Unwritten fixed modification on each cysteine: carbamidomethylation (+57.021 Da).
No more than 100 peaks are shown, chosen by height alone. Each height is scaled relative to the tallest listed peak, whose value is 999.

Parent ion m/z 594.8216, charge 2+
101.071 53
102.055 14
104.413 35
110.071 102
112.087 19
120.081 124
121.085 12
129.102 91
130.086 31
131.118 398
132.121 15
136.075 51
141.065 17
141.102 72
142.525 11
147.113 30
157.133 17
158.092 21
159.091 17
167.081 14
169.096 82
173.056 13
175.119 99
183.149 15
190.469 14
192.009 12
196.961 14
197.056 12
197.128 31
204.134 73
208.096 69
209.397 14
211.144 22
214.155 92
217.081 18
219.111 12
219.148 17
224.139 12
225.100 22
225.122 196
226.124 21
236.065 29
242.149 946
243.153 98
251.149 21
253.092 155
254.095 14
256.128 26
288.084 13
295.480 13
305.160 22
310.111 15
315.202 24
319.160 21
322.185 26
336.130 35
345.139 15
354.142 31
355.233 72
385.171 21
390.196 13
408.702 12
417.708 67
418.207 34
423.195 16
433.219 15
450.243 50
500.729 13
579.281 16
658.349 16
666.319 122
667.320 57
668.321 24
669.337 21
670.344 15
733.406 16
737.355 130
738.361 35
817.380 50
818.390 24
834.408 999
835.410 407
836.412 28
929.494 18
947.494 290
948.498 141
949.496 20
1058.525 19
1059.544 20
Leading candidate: LQLPASEQFR (0.99)
Modified residues: none | Calculated mass: 1187.6299 Da | Error: -1.0 ppm | Matched intensity: 74% | Bond coverage: 8 of 9 | Protein: CDP-6-deoxy-L-threo-D-glycero-4-hexulose-3-dehydrase reductase (L490_3041, A0ABR4RBZ1) | Organism: Bordetella bronchiseptica | Measured neutral mass: 1187.629 Da | Stretches of unproven order: L1-Q2
Ion assignments:
- y7+, 834.408
- b2+, 242.149
- y7+ 13C, 835.410
- y8+, 947.494
- b2-NH3+, 225.122
- y8+ 13C, 948.498
- y6+, 737.355
- imm(F), 120.081
- y5+, 666.319
- y1+, 175.119
- b2+ 13C, 243.153
- a2+, 214.155
- int(PA), 169.096
- int(PA-CO), 141.102
- b3+, 355.233
- y7++, 417.708
- y5+ 13C, 667.320
- imm(Q), 101.071
- y7-NH3+, 817.380
- y3+, 450.243
- y6+ 13C, 738.361
- y7++ 13C, 418.207
- y7+ 13C2, 836.412
- int(PAS), 256.128
- y2+, 322.185
- y7-NH3+ 13C, 818.390
- y5+ 13C2, 668.321
- int(LP), 211.144
- y2-NH3+, 305.160
- y1-NH3+, 158.092
- int(PASE), 385.171
- b2-NH3+ 13C, 226.124
- y8+ 13C2, 949.496
- y9-NH3+, 1058.525
- imm(R-NH3), 112.087
- int(SE), 217.081
- y4+, 579.281
- int(LP-CO), 183.149
- int(SEQ), 345.139
- y3-NH3+, 433.219
- imm(E), 102.055
- y7-H2O++, 408.702
- b2-H2O+, 224.139
- imm(F) 13C, 121.085

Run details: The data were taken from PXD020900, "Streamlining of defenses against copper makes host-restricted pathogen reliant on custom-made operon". The sample was obtained from Bordetella bronchiseptica. Digestion was done with trypsin. The mass spectrometer used for acquisition was Q Exactive.